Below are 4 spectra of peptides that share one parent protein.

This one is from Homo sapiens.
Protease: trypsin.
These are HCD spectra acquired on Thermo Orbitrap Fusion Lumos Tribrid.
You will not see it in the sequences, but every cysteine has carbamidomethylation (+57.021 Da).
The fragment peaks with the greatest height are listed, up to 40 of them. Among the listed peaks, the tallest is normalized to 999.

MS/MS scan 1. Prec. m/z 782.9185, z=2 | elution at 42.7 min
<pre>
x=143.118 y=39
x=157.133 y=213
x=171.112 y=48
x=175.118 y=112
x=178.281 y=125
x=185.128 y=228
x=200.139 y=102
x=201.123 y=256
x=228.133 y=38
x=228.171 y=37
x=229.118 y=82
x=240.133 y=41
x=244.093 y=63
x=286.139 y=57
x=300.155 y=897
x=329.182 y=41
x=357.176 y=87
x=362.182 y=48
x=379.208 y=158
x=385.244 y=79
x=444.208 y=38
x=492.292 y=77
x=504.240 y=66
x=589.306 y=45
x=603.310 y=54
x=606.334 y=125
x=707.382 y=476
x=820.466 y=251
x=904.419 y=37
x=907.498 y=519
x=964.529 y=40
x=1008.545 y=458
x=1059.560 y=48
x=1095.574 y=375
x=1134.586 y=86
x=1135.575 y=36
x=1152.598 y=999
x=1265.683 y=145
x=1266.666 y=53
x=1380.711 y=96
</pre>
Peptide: IADLGSTSITNLGFR, probability 99%
Marked peaks:
  143.118 internal LG-28
  157.133 a2
  171.112 internal LG
  175.118 y1
  185.128 b2
  200.139 internal NL-28
  201.123 internal SI
  228.133 internal NL
  229.118 internal DL
  286.139 internal DLG
  300.155 b3
  329.182 internal ITN
  357.176 internal ADLG
  362.182 y3-17
  379.208 y3
  492.292 y4
  589.306 y5-17
  606.334 y5
  707.382 y6
  820.466 y7
  907.498 y8
  1008.545 y9
  1095.574 y10
  1134.586 y11-18
  1135.575 y11-17
  1152.598 y11
  1265.683 y12
  1380.711 y13

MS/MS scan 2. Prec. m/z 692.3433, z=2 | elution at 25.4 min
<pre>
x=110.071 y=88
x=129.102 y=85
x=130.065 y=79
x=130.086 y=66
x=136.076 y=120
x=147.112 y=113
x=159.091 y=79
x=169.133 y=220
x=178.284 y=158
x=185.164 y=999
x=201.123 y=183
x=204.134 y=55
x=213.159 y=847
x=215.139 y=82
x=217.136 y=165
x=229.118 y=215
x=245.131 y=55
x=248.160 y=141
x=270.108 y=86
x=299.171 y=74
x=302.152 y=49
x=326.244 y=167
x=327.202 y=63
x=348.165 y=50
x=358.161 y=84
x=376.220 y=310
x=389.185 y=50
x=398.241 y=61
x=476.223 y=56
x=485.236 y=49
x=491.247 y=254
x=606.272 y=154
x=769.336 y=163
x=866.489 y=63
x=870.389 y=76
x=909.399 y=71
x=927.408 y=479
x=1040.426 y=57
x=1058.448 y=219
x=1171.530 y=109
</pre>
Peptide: IVLMGTYDDGATK, probability 99%
Marked peaks:
  129.102 y1-18
  130.086 y1-17
  136.076 imm. Y
  147.112 y1
  185.164 a2
  213.159 b2
  217.136 internal LM-28
  245.131 internal LM
  248.160 y2
  302.152 internal LMG
  326.244 b3
  376.220 y4
  491.247 y5
  606.272 y6
  769.336 y7
  870.389 y8
  909.399 y9-18
  927.408 y9
  1040.426 y10-18
  1058.448 y10
  1171.530 y11

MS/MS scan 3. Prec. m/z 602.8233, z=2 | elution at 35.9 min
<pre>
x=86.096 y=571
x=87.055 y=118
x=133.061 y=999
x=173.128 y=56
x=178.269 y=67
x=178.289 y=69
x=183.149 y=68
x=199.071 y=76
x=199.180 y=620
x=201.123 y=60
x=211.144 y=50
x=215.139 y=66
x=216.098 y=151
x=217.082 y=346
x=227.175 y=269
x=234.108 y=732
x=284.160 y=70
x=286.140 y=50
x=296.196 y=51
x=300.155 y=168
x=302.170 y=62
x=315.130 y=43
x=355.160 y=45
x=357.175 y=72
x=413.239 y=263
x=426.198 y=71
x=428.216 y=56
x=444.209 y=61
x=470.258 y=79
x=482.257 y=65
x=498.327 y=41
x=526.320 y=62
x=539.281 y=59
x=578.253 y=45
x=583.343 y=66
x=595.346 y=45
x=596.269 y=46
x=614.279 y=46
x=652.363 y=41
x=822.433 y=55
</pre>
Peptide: LIADLGSTSITN, probability 99%
Marked peaks:
  86.096 imm. L/I
  87.055 imm. N
  133.061 y1
  173.128 internal SI-28
  199.180 a2
  201.123 internal SI
  215.139 internal IT
  216.098 y2-18
  217.082 y2-17
  227.175 b2
  234.108 y2
  284.160 internal TSI-18
  286.140 internal DLG
  300.155 internal IAD
  302.170 internal TSI
  357.175 internal ADLG
  413.239 b4
  498.327 a5
  526.320 b5
  583.343 b6
  652.363 b7-18

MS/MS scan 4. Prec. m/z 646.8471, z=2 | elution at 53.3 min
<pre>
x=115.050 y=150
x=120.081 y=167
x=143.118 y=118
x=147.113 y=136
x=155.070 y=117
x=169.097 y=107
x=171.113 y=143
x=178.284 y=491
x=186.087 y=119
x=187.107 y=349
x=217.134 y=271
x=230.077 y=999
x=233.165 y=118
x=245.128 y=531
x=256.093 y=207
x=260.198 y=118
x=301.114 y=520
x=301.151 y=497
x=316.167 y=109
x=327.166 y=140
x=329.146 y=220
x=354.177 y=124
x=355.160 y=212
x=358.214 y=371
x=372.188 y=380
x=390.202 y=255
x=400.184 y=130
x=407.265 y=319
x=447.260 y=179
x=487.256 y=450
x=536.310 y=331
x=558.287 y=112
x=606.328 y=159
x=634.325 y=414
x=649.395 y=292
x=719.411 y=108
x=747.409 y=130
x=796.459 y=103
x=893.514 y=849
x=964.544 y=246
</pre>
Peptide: GGDVAPFIEFLK, probability 99%
Marked peaks:
  115.050 b2
  120.081 imm. F
  147.113 y1
  230.077 b3
  260.198 y2
  301.151 a4
  316.167 internal APF
  329.146 b4
  358.214 internal PFI
  372.188 a5
  390.202 internal FIE
  400.184 b5
  407.265 y3
  447.260 y7^2+
  487.256 internal PFIE
  536.310 y4
  634.325 internal PFIEF
  649.395 y5
  747.409 internal PFIEFL
  796.459 y6
  893.514 y7
  964.544 y8

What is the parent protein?
Protein FAM3C (FAM3C, Q92520).

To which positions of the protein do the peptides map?
GGDVAPFIEFLK (126-137), IVLMGTYDDGATK (144-156), LIADLGSTSITN (164-175), IADLGSTSITNLGFR (165-179).

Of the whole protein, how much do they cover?
They cover 18% of the protein, 41 of its 227 residues.